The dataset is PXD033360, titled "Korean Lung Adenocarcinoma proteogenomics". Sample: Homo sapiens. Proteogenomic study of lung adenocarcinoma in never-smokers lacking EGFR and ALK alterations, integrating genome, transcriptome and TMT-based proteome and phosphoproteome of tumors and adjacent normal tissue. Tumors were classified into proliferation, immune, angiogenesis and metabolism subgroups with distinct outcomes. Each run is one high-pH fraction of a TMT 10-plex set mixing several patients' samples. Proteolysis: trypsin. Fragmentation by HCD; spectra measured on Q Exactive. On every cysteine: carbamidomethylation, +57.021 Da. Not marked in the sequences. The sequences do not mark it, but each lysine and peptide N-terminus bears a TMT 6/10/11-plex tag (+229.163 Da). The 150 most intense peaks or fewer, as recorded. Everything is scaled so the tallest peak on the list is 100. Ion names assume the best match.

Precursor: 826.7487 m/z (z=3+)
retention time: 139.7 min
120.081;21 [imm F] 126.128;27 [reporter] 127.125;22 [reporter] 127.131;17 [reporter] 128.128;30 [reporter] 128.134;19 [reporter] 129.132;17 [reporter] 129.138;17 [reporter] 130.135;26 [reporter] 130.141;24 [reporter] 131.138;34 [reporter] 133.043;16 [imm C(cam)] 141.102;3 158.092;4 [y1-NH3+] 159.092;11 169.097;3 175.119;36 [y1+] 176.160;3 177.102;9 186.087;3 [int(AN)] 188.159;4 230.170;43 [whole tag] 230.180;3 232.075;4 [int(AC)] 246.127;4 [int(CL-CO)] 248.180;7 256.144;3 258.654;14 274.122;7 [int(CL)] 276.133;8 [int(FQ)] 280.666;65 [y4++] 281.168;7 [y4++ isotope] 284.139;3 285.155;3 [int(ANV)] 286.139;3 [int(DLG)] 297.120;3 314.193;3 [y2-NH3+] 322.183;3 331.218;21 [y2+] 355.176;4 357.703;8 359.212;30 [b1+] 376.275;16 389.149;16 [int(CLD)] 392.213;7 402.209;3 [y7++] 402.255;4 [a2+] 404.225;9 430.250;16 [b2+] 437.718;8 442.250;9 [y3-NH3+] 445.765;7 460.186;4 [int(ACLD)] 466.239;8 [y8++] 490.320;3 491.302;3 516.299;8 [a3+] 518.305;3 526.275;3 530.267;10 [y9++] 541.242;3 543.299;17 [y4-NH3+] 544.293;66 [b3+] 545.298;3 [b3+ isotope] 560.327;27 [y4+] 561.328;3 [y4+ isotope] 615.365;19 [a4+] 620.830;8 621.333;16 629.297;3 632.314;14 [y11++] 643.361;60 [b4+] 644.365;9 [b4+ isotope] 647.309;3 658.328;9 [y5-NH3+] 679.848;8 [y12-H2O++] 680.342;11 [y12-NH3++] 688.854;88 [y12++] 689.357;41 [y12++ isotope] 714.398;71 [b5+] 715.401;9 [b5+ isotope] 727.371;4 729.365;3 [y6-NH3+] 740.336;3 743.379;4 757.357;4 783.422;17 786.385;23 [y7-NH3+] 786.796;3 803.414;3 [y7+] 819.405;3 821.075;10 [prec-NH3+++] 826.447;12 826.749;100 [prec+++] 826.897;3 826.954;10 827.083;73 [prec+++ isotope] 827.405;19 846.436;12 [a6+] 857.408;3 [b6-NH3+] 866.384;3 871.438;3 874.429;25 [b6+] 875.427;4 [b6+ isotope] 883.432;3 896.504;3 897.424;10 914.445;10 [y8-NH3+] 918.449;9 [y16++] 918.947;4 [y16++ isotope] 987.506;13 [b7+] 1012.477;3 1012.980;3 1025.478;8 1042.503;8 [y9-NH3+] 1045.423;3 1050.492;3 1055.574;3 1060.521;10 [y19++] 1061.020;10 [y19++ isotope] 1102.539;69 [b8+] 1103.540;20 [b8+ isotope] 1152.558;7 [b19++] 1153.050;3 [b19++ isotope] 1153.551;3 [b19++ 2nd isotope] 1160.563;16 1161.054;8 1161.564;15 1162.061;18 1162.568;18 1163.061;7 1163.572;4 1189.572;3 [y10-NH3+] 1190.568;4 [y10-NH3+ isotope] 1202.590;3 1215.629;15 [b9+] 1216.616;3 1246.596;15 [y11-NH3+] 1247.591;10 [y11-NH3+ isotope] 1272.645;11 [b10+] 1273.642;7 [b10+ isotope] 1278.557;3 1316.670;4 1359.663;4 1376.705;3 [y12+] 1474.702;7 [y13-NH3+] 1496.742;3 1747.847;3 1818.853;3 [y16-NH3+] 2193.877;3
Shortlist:
  EANVACLDLGFQQGADTQRR (prob. 0.99)
Modifications: only the fixed ones; Monoisotopic mass: 2477.2284 Da; Error: -1.7 ppm; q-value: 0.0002; Taxon: Homo sapiens; Neutral mass: 2477.224 Da; Stretches of unproven order: G14-D16, T17-Q18